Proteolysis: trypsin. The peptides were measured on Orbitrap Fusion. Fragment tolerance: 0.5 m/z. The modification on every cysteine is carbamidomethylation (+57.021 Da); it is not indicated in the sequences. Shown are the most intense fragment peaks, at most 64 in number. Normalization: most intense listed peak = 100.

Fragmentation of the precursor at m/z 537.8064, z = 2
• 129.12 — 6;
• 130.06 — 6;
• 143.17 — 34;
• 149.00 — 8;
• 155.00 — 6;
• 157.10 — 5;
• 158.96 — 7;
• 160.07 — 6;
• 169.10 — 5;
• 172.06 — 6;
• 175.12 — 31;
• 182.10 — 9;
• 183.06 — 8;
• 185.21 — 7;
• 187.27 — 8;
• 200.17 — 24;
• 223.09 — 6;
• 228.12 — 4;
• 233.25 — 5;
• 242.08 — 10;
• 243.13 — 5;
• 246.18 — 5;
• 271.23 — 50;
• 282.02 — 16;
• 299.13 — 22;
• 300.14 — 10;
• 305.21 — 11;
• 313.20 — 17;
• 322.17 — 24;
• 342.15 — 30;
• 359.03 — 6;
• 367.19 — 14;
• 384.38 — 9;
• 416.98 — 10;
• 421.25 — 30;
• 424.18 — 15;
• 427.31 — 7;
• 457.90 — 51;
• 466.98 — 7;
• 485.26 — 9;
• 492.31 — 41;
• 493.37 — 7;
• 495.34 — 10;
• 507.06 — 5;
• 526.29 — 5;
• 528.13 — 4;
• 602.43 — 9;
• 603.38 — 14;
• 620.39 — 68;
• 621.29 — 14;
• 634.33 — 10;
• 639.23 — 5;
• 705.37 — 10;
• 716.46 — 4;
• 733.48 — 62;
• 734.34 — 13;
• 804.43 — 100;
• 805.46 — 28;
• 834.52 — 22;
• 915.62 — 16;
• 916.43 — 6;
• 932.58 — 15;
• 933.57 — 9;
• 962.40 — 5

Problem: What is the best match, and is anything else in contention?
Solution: AAQALQAVFR
Match confidence: high

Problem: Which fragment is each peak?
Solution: {"175.12": "y1+", "322.17": "y2+", "421.25": "y3+", "492.31": "y4+", "620.39": "y5+", "733.48": "y6+", "367.19": "y6++", "804.43": "y7+", "932.58": "y8+", "466.98": "y8++", "143.17": "b2+", "271.23": "b3+", "342.15": "b4+", "157.10": "y1-H2O+", "305.21": "y2-NH3+", "603.38": "y5-NH3+", "716.46": "y6-NH3+", "427.31": "a5+", "493.37": "y4+ isotope", "621.29": "y5+ isotope", "734.34": "y6+ isotope", "805.46": "y7+ isotope", "933.57": "y8+ isotope"}

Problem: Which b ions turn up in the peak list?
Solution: b2, b3 and b4.